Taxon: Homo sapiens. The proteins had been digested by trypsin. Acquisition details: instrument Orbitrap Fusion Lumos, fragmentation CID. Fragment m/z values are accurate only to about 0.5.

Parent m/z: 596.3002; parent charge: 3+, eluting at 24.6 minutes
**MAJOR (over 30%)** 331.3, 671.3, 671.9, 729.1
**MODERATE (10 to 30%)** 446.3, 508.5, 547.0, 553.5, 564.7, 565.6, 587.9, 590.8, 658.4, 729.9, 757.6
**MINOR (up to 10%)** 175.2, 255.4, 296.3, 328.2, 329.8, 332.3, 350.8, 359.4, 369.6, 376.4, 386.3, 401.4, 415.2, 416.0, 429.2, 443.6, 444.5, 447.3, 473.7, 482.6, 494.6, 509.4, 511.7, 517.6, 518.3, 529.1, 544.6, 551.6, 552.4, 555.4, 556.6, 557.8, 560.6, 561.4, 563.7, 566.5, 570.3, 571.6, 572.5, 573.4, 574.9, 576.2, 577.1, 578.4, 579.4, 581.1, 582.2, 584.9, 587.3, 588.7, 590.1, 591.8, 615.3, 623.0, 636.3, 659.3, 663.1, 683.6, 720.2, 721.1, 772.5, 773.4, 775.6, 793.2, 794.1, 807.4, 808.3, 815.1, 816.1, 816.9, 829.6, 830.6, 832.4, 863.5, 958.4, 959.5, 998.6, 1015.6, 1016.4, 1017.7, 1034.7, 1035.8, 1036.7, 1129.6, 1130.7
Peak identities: y(1) +R at 175.2 | y(3) +GV at 331.3 | y(4) +D at 446.3 | y(5) +D at 561.4 | y(6) +P at 658.4 | y(7) +N at 772.5 | b(3) +[TMT6plex]-RSV at 572.5 | b(4)(2+) +Q at 350.8 | b(5) +E at 829.6 | b(5)(2+) at 415.2 | b(7) +GE at 1015.6 | b(7)(2+) at 508.5 | b(8) +N at 1129.6 | b(8)(2+) at 565.6 | b(10)(2+) +PD at 671.3 | b(11)(2+) +D at 729.1 | b(12)(2+) +G at 757.6 | b(13)(2+) +V at 807.4 | y(4) iso1 at 447.3 | y(6) iso1 at 659.3 | y(7) iso1 at 773.4 | b(8) iso1 at 1130.7
Possible identities:
1. [TMT6plex]-RSVQEGENPDDGVR	very strong, 99%
Precursor error: -1.2 ppm
Explained intensity: 47%
Bond coverage: 10 of 13
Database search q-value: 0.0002
Protein: RNA-binding protein 34 (RBM34, P42696)
Location: 13-26
Organism: Homo sapiens
Neutral mass: 1785.879 Da